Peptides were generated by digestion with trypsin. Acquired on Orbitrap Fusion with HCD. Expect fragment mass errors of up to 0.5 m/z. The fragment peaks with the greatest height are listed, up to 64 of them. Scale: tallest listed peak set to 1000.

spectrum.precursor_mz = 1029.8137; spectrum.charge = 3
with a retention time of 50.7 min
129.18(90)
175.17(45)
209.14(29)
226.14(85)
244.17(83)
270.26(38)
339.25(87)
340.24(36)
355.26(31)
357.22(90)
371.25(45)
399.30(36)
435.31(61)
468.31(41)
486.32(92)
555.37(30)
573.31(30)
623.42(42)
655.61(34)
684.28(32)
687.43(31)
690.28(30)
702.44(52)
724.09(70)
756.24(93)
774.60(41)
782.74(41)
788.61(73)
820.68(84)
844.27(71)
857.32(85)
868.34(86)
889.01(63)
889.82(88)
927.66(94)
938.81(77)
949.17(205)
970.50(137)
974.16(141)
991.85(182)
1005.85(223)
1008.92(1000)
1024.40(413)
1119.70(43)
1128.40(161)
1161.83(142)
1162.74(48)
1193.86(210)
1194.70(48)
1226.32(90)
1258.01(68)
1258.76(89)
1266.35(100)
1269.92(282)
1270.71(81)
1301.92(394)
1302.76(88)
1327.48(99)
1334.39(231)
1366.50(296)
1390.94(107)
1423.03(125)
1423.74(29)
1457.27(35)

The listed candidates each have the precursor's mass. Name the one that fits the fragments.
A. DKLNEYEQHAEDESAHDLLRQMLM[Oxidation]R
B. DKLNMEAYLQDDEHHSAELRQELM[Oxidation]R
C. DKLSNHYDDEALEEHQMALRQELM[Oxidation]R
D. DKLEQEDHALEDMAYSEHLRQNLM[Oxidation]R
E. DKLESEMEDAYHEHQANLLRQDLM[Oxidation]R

E, i.e. DKLESEMEDAYHEHQANLLRQDLM[Oxidation]R. Matched fragment ions of the b and y series: 11 for A, 10 for B, 9 for C, 15 for D and 24 for E.

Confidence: 0.99
What each peak is: y1 (175.17), b2-H2O (226.14), b2 (244.17), b3-H2O (339.25), b3 (357.22), y3 (435.31), b4-H2O (468.31), b4 (486.32), b5-H2O (555.37), b5 (573.31), y10^2+ (623.42), b6-H2O (684.28), y11^2+ (687.43), b6 (702.44), y12^2+ (756.24), y13^2+ (820.68), y21^3+ (868.34), y14^2+ (889.01), y15^2+ (970.50), y24^3+ (991.85), y18^2+ (1128.40), y19^2+ (1193.86), y20^2+ (1258.01), b21^2+ (1269.92), y21^2+ (1301.92), b22^2+ (1327.48), y22^2+ (1366.50), y23^2+ (1423.03), b24^2+ (1457.27)